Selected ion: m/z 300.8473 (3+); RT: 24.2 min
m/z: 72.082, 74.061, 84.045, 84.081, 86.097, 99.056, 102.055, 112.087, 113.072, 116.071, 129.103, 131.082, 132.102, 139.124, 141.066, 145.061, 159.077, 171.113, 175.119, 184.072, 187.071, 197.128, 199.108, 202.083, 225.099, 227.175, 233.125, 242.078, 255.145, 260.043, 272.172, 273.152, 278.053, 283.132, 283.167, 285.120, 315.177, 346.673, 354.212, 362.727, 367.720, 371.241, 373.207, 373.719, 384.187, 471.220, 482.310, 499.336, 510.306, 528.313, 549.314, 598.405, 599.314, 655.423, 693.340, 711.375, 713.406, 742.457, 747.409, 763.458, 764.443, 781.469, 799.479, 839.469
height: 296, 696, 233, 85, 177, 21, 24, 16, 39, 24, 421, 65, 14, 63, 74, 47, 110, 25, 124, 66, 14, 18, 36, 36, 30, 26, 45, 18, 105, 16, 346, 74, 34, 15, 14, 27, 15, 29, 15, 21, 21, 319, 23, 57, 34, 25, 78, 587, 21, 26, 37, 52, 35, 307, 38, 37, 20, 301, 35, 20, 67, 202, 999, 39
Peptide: TGSGVKVPR
Match confidence: 99%
Modifications: none; Theoretical neutral mass: 899.5189 Da; Precursor mass error: +1.3 ppm; Share of listed intensity explained: 72%; Protein match: Ubiquitin-conjugating enzyme E2 variant 1 (UBE2V1, Q13404); Residues: 5-13; Residues whose order the peaks leave open: none
Explained peaks:
y8: 799.479
a1: 74.061
y4: 499.336
y2: 272.172
y3: 371.241
y6: 655.423
y7: 742.457
imm V: 72.082
y8-H2O: 781.469
y1: 175.119
b2: 159.077
y2-NH3: 255.145
imm K-NH3: 84.081
y4-NH3: 482.310
b2-H2O: 141.066
internal GSG-H2O: 184.072
a2: 131.082
y5: 598.405
internal GS: 145.061
internal GSG: 202.083
b5-H2O: 384.187
b4-H2O: 285.120
y7-H2O++: 362.727
internal VP: 197.128
imm R-NH3: 112.087
y3-NH3: 354.212

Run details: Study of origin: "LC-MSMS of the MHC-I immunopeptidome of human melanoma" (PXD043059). Derived from Homo sapiens. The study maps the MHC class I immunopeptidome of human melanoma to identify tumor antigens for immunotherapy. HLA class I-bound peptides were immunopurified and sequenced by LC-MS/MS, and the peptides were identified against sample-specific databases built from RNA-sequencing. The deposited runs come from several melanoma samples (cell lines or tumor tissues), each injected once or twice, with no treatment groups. The sample: extract: MHC class I immunoprecipitated peptides. The spectra come from peptides that were not subjected to protease digestion. Spectra from orbitrap.